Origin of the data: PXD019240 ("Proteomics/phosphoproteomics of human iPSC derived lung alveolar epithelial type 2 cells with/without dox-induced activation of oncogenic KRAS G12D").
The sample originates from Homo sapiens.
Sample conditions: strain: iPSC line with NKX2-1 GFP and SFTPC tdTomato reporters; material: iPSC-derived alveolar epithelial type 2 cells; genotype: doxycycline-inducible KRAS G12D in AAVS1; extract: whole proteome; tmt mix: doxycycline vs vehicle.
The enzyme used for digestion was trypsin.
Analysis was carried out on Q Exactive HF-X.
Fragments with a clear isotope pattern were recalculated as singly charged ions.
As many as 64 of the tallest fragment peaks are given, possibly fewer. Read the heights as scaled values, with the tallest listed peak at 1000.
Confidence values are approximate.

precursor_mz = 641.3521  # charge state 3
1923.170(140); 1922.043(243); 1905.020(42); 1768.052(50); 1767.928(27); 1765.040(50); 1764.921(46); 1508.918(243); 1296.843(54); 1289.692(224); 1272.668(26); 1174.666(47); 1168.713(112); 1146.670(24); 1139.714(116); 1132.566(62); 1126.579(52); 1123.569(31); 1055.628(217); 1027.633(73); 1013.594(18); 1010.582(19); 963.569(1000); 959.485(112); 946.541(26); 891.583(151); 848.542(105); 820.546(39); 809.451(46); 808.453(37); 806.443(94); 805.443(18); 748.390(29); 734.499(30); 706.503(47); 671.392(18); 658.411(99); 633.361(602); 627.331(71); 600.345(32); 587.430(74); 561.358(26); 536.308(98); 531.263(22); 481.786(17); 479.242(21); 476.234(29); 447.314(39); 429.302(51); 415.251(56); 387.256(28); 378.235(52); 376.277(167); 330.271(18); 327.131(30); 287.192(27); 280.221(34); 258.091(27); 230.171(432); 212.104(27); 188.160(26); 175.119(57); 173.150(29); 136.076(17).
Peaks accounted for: 212.10 int PN, 230.17 cleaved tag, 258.09 int PC[Carbamidomethyl], 327.13 int NDP, 376.28 y1, 536.31 y2, 587.43 b1, 633.36 y3, 706.50 a2, 734.50 b2, 748.39 y4, 820.55 a3, 848.54 b3, 946.54 b4-NH3, 959.49 y6, 963.57 b4, 1146.67 a6, 1174.67 b6, 1272.67 b7-NH3, 1289.69 b7, 1922.04 precursor
Peptide: [TMT6plex]-K[TMT6plex]FNDPNDPC[Carbamidomethyl]K[TMT6plex], 99%
Elemental formula: C76[13C]12H139N18[15N]3O24S; Calculated monoisotopic mass: 1921.0336 Da; Matched intensity: 58%; Protein: ATP-dependent RNA helicase SUPV3L1, mitochondrial (SUPV3L1, Q8IYB8); Position in protein: 410-419; Taxon: Homo sapiens